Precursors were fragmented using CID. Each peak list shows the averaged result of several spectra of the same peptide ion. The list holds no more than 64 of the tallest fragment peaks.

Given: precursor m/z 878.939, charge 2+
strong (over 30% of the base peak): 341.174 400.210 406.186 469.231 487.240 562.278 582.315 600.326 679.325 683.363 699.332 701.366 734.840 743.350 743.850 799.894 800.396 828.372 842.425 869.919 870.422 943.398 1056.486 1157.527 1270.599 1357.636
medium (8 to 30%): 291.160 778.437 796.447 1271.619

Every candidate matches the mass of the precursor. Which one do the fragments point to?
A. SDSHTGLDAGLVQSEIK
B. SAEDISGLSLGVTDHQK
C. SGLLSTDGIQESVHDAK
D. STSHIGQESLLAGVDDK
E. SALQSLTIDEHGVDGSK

Candidate E: SALQSLTIDEHGVDGSK.

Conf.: 99%
Fragment assignments: y3 (291.160); b4 (400.210); y4 (406.186); b5-H2O (469.231); b5 (487.240); y6 (562.278); b6-H2O (582.315); b6 (600.326); y13++ (679.325); b7-H2O (683.363); y7 (699.332); b7 (701.366); y14-NH3++ (734.840); y14++ (743.350); y14++ isotope (743.850); b8-H2O (796.447); y15++ (799.894); y15++ isotope (800.396); y8 (828.372); p-H2O++ (869.919); p-NH3++ (870.422); y9 (943.398); y10 (1056.486); y11 (1157.527); y12 (1270.599); y12 isotope (1271.619); y13 (1357.636)